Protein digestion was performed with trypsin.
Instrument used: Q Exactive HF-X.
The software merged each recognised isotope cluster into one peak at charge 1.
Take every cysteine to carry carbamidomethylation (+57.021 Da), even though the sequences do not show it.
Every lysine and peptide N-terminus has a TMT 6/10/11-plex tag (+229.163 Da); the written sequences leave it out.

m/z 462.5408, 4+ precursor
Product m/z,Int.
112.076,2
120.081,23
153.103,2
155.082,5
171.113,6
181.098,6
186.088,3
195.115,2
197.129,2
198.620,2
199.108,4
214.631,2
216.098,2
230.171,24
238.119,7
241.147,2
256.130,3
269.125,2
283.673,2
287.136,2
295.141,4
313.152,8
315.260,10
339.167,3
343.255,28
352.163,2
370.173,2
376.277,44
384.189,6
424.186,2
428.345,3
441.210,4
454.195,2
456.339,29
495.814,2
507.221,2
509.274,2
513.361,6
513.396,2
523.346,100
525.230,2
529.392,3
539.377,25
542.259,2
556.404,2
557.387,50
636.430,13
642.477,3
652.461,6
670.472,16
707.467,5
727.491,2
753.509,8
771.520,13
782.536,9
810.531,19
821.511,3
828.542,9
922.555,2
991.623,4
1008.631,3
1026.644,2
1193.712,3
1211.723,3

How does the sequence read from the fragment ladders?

Precursor (4+) at m/z 462.5408: neutral mass 1846.134 Da.

y ions read from the C-terminal end; the starting point is water plus a proton (19.018):
y1 376.277: +357.259 = K(+229.16)
y2 523.346: +147.069 = F
y3 636.430: +113.084 = L/I
y4 707.467: +71.037 = A
y5 821.511: +114.044 = N
y6 922.555: +101.044 = T
Interval from the last y ion to the full peptide (MH+): 924.59 = an unassigned stretch

b ladder from the N-terminus, baseline proton = 1.007:
b1 343.255: +342.248 = L/I with the terminal +229.16
b2 456.339: +113.084 = L/I
b3 557.387: +101.048 = T
b4 670.472: +113.085 = L/I
b5 771.520: +101.048 = T
b6 828.542: +57.022 = G
b8 1026.644: +198.102 = tentatively P + T, order unknown
b10 1211.723: +185.079 = tentatively A + N, or G + Q, order unknown
Going from the last b ion to the whole peptide (MH+ minus water): 617.41 = an unassigned stretch

From b 828.542, y 922.555 and the neutral mass: 97.05 = P

The matched sequence, IITLTGPTNAIFK, has a theoretical mass of 1846.133 Da. The masses do not tell L from I, so that choice is not read from the ladders.

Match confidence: 0.99
Fragment annotation:
523.346	y2
557.387	b3
376.277	y1
456.339	b2
343.255	b1
539.377	b3-H2O
230.171	intact tag
120.081	immonium F
810.531	b6-H2O
670.472	b4
771.520	b5
636.430	y3
315.260	a1
828.542	b6
753.509	b5-H2O
313.152	internal PTN
238.119	internal TGP-H2O
171.113	internal PT-CO
384.189	internal PTNA
181.098	internal PT-H2O
652.461	b4-H2O
155.082	internal GP
707.467	y4
295.141	internal PTN-H2O
199.108	internal PT
256.130	internal TGP
1008.631	b8-H2O
821.511	y5
186.088	internal NA
642.477	a4
428.345	a2
1211.723	b10
529.392	a3
1193.712	b10-H2O
287.136	internal TNA
370.173	internal GPTN
216.098	internal TN
922.555	y6
1026.644	b8
269.125	internal TNA-H2O